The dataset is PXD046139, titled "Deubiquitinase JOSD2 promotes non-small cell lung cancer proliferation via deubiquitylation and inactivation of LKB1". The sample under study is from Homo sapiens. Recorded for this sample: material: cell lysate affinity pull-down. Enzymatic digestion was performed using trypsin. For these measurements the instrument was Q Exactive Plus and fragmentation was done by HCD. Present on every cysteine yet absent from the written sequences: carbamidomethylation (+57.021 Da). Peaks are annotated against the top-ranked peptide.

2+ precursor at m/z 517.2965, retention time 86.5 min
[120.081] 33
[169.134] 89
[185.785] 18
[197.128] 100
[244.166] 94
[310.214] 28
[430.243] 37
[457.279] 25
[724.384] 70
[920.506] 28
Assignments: 244.166 (y2), 430.243 (y3), 724.384 (y5), 197.128 (b2), 310.214 (b3), 457.279 (b4), 169.134 (a2), 120.081 (imm F)
Likeliest peptide: (+26.02)-IGLFFWPK - more likely than not